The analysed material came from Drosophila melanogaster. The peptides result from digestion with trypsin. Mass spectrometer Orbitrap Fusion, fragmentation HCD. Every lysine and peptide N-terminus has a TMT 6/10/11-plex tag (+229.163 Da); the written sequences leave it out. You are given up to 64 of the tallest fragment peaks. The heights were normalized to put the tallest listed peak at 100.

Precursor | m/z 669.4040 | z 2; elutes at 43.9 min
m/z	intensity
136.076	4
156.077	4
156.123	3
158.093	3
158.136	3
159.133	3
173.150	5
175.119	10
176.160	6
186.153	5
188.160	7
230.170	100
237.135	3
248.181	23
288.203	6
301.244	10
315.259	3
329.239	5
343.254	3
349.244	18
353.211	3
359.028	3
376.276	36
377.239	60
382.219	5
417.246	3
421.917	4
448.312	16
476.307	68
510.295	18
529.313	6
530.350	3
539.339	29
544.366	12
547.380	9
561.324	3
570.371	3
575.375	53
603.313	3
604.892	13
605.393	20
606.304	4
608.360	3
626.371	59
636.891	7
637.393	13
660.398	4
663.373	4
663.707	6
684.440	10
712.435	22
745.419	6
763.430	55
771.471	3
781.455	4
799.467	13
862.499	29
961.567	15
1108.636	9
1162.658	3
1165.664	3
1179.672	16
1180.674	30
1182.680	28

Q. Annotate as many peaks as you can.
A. y(1) = 376.276, y(2) = 539.339, y(3) = 626.371, y(4) = 763.430, y(4)^2 = 382.219, y(5) = 862.499, y(6) = 961.567, b(1) = 377.239, b(2) = 476.307, b(3) = 575.375, b(4) = 712.435, b(5) = 799.467, y(3)-H2O = 608.360, y(4)-H2O = 745.419, b(5)-H2O = 781.455, a(1) = 349.244, a(2) = 448.312, a(3) = 547.380, a(4) = 684.440, a(5) = 771.471, precursor-H2O^2 = 660.398, int(VH) = 237.135, immonium Y = 136.076, intact tag = 230.170

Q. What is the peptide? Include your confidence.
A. FVVHSYK (very high)

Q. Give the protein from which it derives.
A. Protein kinase C (Pkc98E, P13678), residues 254 to 260.

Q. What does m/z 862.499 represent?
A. Peak at m/z 862.499, assigned y(5): the last 5 residues (VHSYK), charge 1+.

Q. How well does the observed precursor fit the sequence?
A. Calculated m/z 669.4027 implies an error of +1.9 ppm.

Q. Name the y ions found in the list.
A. y1, y2, y3, y4, y5 and y6.